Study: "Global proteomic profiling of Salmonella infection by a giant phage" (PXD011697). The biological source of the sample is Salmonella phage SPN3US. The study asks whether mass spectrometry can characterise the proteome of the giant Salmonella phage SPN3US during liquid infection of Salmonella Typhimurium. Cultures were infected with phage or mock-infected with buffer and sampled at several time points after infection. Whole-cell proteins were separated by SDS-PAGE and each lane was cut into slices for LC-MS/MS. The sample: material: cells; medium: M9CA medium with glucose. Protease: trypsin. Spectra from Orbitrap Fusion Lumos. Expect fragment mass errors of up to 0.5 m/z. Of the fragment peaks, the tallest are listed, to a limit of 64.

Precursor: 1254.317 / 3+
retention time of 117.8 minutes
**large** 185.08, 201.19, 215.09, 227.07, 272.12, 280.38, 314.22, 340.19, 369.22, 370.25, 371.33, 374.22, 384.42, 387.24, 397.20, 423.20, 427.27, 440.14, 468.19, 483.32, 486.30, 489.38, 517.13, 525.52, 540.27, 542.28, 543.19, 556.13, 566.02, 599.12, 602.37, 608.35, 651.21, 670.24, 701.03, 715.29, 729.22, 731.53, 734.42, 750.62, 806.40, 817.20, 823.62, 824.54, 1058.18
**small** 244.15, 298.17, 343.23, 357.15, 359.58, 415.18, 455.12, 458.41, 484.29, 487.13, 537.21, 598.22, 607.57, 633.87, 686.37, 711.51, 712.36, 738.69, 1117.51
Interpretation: VDVTAPSLEIEGLYDATGTAVDIESGTGK[Carbamidomethyl]VIIDNLK (very weak, 30%)
Neutral mass: 3759.929 Da
Ions assigned:
* 489.38 = y4
* 397.20 = b4-H2O
* 486.30 = b5
* 374.22 = y3
* 314.22 = b3
* 602.37 = y5
* 670.24 = b7
* 215.09 = b2
* 415.18 = b4